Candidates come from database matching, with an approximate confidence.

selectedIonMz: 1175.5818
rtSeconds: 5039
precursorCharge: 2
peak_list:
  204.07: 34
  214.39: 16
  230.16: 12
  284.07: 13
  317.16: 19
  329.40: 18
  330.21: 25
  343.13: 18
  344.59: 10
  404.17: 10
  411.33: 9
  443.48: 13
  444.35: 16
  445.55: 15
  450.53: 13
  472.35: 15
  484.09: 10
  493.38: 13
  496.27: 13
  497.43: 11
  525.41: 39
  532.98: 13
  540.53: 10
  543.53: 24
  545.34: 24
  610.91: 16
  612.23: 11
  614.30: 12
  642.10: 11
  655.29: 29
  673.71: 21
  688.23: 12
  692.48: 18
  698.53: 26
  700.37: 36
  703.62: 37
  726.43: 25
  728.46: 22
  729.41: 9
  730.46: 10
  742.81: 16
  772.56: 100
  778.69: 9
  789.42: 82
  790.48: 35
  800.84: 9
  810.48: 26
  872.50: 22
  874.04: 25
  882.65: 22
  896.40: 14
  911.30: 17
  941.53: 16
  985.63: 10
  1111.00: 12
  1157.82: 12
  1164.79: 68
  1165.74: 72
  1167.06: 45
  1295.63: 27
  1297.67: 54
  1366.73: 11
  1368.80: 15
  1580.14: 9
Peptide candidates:
1. (carb)-WVDTQVVLAMPYDTPVPGYR: 0.90
Precursor error: +1.1 ppm; Backbone bonds with an ion: 9 of 19; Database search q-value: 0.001
Assigned peaks:
  772.56 b(6)
  789.42 y(7)
  1164.79 y(10)
  1167.06 prec-H2O 2+
  790.48 y(7) isotope
  655.29 b(5)-H2O
  1295.63 y(11)
  545.34 b(4)
  329.40 b(2)
  444.35 b(3)
  230.16 b(1)
  1366.73 y(12)

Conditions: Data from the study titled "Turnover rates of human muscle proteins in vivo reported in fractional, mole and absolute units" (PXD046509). Taxonomy: Homo sapiens. Digestion: trypsin. Instrument: Q Exactive HF; fragmentation: HCD. Expect fragment mass errors of up to 0.5 m/z.